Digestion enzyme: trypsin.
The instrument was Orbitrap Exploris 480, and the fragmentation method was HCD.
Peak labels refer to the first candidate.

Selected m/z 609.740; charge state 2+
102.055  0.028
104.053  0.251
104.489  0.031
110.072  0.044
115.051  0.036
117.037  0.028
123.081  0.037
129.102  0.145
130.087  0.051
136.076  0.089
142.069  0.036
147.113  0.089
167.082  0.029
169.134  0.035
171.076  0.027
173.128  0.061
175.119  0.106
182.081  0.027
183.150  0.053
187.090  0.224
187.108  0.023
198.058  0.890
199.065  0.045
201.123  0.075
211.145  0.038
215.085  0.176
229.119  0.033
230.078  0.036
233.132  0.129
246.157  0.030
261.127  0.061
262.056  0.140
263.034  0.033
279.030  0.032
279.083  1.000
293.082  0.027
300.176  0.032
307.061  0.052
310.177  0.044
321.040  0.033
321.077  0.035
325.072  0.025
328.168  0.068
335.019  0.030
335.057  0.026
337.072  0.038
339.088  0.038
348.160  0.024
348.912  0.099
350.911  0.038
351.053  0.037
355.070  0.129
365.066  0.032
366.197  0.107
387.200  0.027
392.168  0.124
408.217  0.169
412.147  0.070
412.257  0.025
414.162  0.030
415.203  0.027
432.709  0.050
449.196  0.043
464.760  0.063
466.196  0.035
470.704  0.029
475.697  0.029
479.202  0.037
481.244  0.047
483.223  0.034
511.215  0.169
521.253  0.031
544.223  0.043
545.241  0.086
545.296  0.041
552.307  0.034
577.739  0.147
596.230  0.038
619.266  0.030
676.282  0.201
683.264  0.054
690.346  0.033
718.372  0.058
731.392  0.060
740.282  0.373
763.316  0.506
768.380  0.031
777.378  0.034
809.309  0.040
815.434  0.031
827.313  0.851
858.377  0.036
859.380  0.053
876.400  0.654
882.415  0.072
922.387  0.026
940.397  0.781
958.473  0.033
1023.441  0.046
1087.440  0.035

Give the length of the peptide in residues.
Residues: 10.

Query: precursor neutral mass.
Multiplying (m/z − 1.00728) by 2 gives a neutral mass of 1217.465 Da.

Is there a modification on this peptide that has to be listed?
Yes, the peptide is modified: oxidation on M2, oxidation on M7 and carbamidomethylation on C8.

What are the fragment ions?
b2 279.083; y7 827.313; y8 940.397; y8-CH4SO 876.400; y7-CH4SO 763.316; y6 740.282; M immonium 104.053; y6-CH4SO 676.282; b2-CH4SO 215.085; precursor-CH4SO^2+ 577.739; b3 392.168; y1 175.119; b3-CH4SO 328.168; y5 683.264; y9-CH4SO 1023.441; y3 449.196; y9^2+ 544.223; y7-H2O 809.309; y4 596.230; b4 479.202; y9 1087.440; y7^2+ 414.162; y5-CH4SO 619.266; y8^2+ 470.704; b4-CH4SO 415.203; y8-H2O 922.387; M[Oxidation]IS internal 348.160

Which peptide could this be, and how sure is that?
{"MM[Oxidation]ISGSM[Oxidation]C[Carbamidomethyl]NR": "very high"}